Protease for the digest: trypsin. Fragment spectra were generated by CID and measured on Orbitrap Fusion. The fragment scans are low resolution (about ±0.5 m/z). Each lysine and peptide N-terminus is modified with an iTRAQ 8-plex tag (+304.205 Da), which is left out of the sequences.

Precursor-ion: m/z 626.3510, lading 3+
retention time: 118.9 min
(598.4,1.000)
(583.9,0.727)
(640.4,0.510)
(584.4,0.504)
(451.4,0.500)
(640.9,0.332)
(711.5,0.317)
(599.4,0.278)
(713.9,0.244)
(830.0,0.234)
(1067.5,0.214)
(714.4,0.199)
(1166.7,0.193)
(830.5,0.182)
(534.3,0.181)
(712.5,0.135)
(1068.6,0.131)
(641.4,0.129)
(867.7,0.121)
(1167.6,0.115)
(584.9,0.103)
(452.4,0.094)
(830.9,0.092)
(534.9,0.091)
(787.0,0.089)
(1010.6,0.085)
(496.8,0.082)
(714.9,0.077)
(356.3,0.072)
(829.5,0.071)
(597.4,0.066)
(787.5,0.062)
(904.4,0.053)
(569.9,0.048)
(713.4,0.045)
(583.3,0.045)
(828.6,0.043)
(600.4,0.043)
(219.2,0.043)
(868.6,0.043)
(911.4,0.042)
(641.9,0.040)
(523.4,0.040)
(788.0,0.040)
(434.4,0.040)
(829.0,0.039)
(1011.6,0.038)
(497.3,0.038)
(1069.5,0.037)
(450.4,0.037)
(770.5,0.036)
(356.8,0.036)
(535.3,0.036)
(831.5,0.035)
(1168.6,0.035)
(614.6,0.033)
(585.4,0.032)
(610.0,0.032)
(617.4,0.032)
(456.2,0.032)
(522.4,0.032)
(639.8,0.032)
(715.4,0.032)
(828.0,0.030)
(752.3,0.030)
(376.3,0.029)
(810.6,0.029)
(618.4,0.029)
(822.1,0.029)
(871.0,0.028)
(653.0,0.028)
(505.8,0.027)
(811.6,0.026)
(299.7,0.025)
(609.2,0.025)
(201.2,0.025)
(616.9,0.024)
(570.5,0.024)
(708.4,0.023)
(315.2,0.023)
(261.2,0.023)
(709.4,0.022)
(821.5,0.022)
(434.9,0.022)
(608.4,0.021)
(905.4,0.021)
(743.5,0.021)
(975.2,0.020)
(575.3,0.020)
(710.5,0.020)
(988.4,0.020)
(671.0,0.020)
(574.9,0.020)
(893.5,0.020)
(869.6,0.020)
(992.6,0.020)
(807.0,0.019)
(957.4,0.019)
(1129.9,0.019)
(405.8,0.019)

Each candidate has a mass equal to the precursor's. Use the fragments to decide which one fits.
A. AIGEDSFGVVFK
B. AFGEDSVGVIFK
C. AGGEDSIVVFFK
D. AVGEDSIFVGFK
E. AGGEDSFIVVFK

Option B, AFGEDSVGVIFK. Per candidate, the matched b and y ions number 4 for A, 18 for B, 5 for C, 5 for D and 5 for E.

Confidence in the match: near certain
Identified fragments: 451.4 = y1 +K, 598.4 = y2 +F, 711.5 = y3 +I, 810.6 = y4 +V, 867.7 = y5 +G, 376.3 = b1 +A, 523.4 = b2 +F, 911.4 = b6, 1010.6 = b7 +V, 505.8 = b7²⁺, 1067.5 = b8 +G, 534.3 = b8²⁺, 1166.7 = b9 +V, 583.9 = b9²⁺, 640.4 = b10²⁺ +I, 713.9 = b11²⁺ +F, 893.5 = b6-H2O, 992.6 = b7-H2O, 496.8 = b7-H2O²⁺, 452.4 = y1 isotope, 599.4 = y2 isotope, 712.5 = y3 isotope, 868.6 = y5 isotope, 1011.6 = b7 isotope, 1068.6 = b8 isotope, 1167.6 = b9 isotope